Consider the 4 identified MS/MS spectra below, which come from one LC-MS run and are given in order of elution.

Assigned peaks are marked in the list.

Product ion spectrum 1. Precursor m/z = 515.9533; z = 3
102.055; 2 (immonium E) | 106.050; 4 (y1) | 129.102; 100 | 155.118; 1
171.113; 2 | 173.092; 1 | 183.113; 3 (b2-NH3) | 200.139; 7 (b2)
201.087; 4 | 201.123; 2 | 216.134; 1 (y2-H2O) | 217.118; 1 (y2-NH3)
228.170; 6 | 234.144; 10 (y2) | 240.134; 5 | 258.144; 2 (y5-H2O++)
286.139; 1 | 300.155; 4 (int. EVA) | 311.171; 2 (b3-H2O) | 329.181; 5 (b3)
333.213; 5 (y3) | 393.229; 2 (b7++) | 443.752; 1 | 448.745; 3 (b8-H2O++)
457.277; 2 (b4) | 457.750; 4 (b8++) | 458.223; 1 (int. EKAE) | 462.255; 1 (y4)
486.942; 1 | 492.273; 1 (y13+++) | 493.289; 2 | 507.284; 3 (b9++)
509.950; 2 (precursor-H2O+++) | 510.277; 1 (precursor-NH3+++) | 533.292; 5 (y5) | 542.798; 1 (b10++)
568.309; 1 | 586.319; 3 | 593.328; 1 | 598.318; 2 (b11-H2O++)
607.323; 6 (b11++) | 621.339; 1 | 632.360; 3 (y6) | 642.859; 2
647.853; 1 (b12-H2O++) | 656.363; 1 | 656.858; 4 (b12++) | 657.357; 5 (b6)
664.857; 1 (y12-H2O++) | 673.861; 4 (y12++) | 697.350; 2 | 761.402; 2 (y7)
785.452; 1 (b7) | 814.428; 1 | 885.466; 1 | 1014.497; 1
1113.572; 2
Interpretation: AKEKAEKEVAEVKS
Est. probability: 98%
Molecular formula: C66H116N18O24

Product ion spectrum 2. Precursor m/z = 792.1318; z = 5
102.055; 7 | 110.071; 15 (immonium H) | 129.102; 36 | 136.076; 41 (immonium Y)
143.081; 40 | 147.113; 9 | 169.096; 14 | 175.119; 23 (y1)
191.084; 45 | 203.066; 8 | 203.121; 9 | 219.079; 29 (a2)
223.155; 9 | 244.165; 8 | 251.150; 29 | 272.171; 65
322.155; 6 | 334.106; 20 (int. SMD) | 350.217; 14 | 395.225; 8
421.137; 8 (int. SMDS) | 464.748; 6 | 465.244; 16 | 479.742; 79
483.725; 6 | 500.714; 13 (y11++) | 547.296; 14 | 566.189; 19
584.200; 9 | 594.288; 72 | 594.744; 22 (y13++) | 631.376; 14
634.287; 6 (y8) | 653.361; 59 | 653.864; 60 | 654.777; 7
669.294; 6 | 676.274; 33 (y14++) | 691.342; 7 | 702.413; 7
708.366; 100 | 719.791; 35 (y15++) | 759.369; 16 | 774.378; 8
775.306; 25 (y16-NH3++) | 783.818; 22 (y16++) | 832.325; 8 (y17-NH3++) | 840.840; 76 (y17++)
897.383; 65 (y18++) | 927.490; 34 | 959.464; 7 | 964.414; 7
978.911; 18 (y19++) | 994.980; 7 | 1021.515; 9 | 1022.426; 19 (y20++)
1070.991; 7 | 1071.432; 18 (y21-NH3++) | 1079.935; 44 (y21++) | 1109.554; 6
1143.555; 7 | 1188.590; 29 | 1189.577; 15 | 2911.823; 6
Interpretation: MDRDYGHGSYGGQRSMDSYLNQSYGMDNHSGGGGGSR
Est. probability: 90%
Molecular formula: C159H234N54O60S3

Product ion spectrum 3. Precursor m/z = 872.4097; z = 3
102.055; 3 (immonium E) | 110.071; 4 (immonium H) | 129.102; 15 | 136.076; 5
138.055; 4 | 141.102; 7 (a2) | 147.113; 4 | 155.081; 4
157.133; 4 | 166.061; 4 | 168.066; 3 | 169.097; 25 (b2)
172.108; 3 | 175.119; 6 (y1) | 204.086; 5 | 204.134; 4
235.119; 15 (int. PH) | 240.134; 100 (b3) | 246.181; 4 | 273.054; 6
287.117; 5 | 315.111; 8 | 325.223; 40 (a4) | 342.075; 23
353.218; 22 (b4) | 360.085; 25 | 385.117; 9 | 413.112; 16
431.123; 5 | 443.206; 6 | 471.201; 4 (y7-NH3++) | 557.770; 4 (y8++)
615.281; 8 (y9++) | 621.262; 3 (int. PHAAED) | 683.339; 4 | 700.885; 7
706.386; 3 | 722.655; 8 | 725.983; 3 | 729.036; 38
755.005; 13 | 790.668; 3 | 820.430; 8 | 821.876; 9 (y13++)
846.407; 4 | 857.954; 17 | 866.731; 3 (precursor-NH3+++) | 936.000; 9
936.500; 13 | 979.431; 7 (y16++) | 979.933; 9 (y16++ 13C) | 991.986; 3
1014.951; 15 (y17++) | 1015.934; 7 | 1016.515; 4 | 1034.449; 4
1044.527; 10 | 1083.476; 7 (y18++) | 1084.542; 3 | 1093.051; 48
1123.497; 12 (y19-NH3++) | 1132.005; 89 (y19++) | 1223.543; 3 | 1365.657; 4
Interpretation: PAAIPHAAEDIQGDDRWMSQHNR
Est. probability: 90%
Molecular formula: C110H167N37O36S

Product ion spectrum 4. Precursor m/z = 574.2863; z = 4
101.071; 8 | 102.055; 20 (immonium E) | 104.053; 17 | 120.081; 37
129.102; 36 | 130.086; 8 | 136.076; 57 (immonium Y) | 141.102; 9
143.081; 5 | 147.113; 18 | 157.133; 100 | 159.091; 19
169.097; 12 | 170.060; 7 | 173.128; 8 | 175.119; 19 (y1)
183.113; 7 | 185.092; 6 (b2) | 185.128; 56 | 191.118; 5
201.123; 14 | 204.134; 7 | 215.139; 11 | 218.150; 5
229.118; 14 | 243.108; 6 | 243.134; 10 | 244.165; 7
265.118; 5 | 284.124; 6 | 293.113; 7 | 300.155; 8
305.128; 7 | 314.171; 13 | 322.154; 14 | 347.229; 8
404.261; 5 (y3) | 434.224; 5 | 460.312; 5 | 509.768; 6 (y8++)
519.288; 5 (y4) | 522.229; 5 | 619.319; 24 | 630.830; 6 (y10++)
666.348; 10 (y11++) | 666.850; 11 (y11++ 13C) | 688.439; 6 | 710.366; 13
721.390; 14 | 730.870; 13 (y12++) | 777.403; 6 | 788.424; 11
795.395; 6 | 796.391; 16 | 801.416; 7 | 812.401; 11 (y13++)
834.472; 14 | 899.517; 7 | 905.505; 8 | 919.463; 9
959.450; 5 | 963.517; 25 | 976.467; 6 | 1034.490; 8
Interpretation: PSGASTGIYEALELRDN[Deamidated]DKTR
Est. probability: 90%
Molecular formula: C96H156N28O37

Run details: The material is from Homo sapiens. Experimental condition: method: strong cation exchange fractionation; extract: strong cation exchange peptide fraction; fraction: SCX fraction 5. Frag. method: HCD.